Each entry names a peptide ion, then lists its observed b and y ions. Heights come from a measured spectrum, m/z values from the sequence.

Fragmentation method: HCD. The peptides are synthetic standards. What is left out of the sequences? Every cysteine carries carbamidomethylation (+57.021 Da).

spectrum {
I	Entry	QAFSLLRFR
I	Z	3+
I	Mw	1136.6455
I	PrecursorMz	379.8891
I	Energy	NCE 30
ProductMz intensity Annotation
175.119   11.0      y1
239.648   1.0       y3^2+
296.190   8.0       y4^2+
322.187   7.0       y2
352.732   17.0      y5^2+
396.248   100.0     y6^2+
469.782   87.0      y7^2+
478.288   1.0       y3
482.274   2.0       b8^2+
505.301   22.0      y8^2+
591.373   2.0       y4
704.457   1.0       y5
791.489   2.0       y6
}

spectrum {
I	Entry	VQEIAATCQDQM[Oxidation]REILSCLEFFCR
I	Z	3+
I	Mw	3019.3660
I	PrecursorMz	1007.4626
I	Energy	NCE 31
ProductMz intensity Annotation
175.119   15.0      y1
228.134   100.0     b2
335.150   4.0       y2
357.177   87.0      b3
470.261   8.0       b4
482.218   9.0       y3
541.298   5.0       b5
629.286   20.0      y4
758.329   9.0       y5
815.397   7.0       y12^2+
871.413   9.0       y6
873.413   3.0       b8
952.944   9.0       y14^2+
1001.472  3.0       b9
1031.444  6.0       y7
1075.487  5.0       b18^2+
1118.476  18.0      y8
1154.503  8.0       y17^2+
1196.551  5.0       b20^2+
1205.026  14.0      y18^2+
1231.560  18.0      y9
1240.545  13.0      y19^2+
1244.558  88.0      b11
1276.063  21.0      y20^2+
1332.605  7.0       y21^2+
1344.644  6.0       y10
1397.127  12.0      y22^2+
}

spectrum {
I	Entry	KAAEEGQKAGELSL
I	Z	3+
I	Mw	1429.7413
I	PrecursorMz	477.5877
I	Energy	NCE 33
ProductMz intensity Annotation
132.102   100.0     y1
200.139   8.0       b2
219.134   68.0      y2
271.176   8.0       b3
400.219   12.0      b4
421.722   1.0       b8^2+
457.241   5.0       b9^2+
485.751   6.0       b10^2+
529.262   15.0      b5
550.273   27.0      b11^2+
606.815   14.0      b12^2+
650.331   6.0       b13^2+
714.342   26.0      b7
717.414   2.0       y7
842.437   7.0       b8
913.474   2.0       b9
970.495   1.0       b10
1099.538  2.0       b11
}

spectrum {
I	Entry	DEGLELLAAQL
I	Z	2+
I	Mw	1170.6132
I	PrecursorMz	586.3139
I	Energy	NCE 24
ProductMz intensity Annotation
132.102   100.0     y1
245.077   29.0      b2
260.160   39.0      y2
302.098   37.0      b3
331.198   20.0      y3
402.235   35.0      y4
415.182   21.0      b4
515.319   25.0      y5
544.225   24.0      b5
628.403   11.0      y6
657.309   33.0      b6
757.445   11.0      y7
770.393   43.0      b7
841.430   62.0      b8
912.467   31.0      b9
1040.526  28.0      b10
}

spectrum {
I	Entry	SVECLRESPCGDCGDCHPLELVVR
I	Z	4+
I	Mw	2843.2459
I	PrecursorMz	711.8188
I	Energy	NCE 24
ProductMz intensity Annotation
175.119   3.0       y1
187.108   25.4      b2
316.150   4.5       b3
413.263   3.0       y7^2+
481.224   6.0       b8^2+
561.808   9.0       y9^2+
609.766   3.0       b10^2+
628.611   26.9      y16^3+
647.832   6.0       y11^2+
657.622   3.0       y17^3+
727.848   10.4      y12^2+
745.366   1.5       b6
752.670   9.0       y19^3+
785.361   6.0       y13^2+
790.365   9.0       y20^3+
813.872   19.4      y14^2+
825.519   7.5       y7
843.708   26.9      y21^3+
874.409   3.0       b7
886.722   100.0     y22^3+
942.414   14.9      y16^2+
961.441   11.9      b8
}

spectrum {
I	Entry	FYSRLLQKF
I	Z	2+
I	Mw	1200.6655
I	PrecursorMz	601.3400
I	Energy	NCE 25
ProductMz intensity Annotation
166.086   8.0       y1
294.181   32.0      y2
311.139   9.0       b2
398.171   1.0       b3
422.240   6.0       y3
446.274   3.0       y7^2+
454.753   5.0       b7^2+
518.801   23.0      b8^2+
527.806   31.0      y8^2+
535.324   2.0       y4
554.272   5.0       b4
648.408   2.0       y5
667.356   8.0       b5
780.440   36.0      b6
804.509   2.0       y6
891.541   20.0      y7
908.499   100.0     b7
1036.594  8.0       b8
1054.604  5.0       y8
}

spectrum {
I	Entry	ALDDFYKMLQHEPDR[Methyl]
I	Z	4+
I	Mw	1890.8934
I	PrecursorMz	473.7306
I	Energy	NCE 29
ProductMz intensity Annotation
185.128   11.0      b2
189.135   18.0      y1
334.162   17.0      y5^2+
401.214   57.0      y3
444.224   3.0       y10^3+
454.733   6.0       y7^2+
493.247   21.0      y11^3+
520.253   19.0      y8^2+
530.257   26.0      y4
531.589   21.0      y12^3+
569.931   100.0     y13^3+
584.301   29.0      y9^2+
607.626   24.0      y14^3+
665.832   39.0      y10^2+
667.316   25.0      y5
739.366   17.0      y11^2+
795.374   6.0       y6
796.880   13.0      y12^2+
854.393   16.0      y13^2+
908.458   6.0       y7
1039.499  5.0       y8
}

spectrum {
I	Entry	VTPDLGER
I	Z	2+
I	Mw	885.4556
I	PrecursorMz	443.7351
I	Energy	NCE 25
ProductMz intensity Annotation
201.123   18.0      b2
343.677   100.0     y6^2+
361.183   2.0       y3
394.201   5.0       y7^2+
474.267   8.0       y4
589.294   5.0       y5
686.347   48.0      y6
787.394   1.0       y7
}

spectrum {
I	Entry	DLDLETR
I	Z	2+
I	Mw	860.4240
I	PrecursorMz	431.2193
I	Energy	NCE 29
ProductMz intensity Annotation
175.119   4.0       y1
229.118   20.0      b2
276.167   21.0      y2
344.145   10.0      b3
405.209   16.0      y3
518.293   31.0      y4
633.320   100.0     y5
}

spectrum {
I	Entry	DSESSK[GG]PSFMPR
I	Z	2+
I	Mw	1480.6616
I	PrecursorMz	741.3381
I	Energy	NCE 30
ProductMz intensity Annotation
175.119   3.0       y1
203.066   3.0       b2
272.172   10.0      y2
332.109   5.0       b3
403.212   8.0       y3
419.141   5.0       b4
488.755   4.0       y7^2+
550.281   3.0       y4
575.787   3.0       y9^2+
637.313   4.0       y5
640.309   1.0       y10^2+
734.365   100.0     y6
748.311   7.0       b6
976.503   9.0       y7
1063.535  10.0      y8
1150.567  11.0      y9
}

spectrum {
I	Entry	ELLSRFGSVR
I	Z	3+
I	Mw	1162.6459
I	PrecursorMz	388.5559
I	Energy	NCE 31
ProductMz intensity Annotation
175.119   13.0      y1
243.134   2.0       b2
274.187   1.0       y2
361.209   10.0      y6^2+
404.725   100.0     y7^2+
418.241   9.0       y4
461.267   83.0      y8^2+
517.809   7.0       y9^2+
565.309   13.0      y5
}